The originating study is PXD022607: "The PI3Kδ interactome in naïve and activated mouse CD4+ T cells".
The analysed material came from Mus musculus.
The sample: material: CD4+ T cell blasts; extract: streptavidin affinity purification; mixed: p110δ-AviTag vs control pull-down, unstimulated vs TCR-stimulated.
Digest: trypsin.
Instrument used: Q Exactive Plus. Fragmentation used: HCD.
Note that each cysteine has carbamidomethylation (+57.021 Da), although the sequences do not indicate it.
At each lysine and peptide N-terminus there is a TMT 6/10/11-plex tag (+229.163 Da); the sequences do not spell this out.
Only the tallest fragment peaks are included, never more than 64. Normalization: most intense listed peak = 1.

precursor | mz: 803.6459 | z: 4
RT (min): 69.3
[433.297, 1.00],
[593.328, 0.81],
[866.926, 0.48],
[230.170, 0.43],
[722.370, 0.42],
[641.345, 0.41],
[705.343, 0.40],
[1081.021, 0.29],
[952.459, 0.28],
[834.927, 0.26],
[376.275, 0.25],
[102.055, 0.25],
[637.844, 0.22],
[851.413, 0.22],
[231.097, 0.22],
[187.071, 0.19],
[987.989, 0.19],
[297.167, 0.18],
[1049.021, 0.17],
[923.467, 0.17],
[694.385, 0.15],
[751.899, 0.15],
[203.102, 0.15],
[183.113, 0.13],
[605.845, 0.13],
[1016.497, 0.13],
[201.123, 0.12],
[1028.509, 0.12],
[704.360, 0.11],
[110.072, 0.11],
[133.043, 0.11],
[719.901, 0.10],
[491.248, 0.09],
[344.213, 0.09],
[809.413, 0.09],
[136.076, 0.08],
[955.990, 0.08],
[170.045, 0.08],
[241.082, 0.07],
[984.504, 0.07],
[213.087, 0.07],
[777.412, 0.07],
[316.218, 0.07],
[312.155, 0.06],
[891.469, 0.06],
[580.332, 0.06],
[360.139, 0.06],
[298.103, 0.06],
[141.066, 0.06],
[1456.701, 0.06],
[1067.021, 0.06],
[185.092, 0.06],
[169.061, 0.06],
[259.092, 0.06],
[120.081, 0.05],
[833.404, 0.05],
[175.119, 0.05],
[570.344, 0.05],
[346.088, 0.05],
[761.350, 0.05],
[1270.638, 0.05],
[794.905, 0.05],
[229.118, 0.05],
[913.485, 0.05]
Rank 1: NM(ox)VDPKDIDDDLEGEVTEECGK
Confidence: very strong, 99%
Modified residues: oxidation on M2
Elemental formula: C125[13C]12H222N29[15N]3O51S2
Calculated monoisotopic mass: 3210.5517 Da
Mass error: +0.9 ppm
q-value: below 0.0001
Species: Mus musculus
Measured neutral mass: 3210.554 Da
Residues whose order the peaks leave open: V3-D4, P5-K6
Fragment annotation: 102.055 (immonium E), 133.043 (immonium C(cam)), 169.061 (EG-H2O internal), 183.113 (VT-H2O internal), 185.092 (DP-CO internal), 187.071 (EG internal), 201.123 (VT internal), 203.102 (TE-CO internal), 213.087 (DP internal), 229.118 (DI internal), 230.170 (whole tag), 231.097 (TE internal), 241.082 (EE-H2O internal), 259.092 (EE internal), 297.167 (y3(2+)), 312.155 (VDP internal), 316.218 (a1), 344.213 (b1), 346.088 (DDD internal), 360.139 (TEE internal), 376.275 (y1), 433.297 (y2), 491.248 (b2), 570.344 (DPK internal), 580.332 (b6(2+)), 593.328 (y3), 637.844 (b7(2+)), 641.345 (b4-CH4SO), 694.385 (b8(2+)), 704.360 (y4-H2O), 705.343 (b4), 722.370 (y4), 751.899 (b9(2+)), 809.413 (b10(2+)), 833.404 (y5-H2O), 851.413 (y5), 866.926 (b11(2+)), 913.485 (PKDIDD internal), 923.467 (b12(2+)), 952.459 (y6), 987.989 (b13(2+)), 1016.497 (b14(2+)), 1081.021 (b15(2+))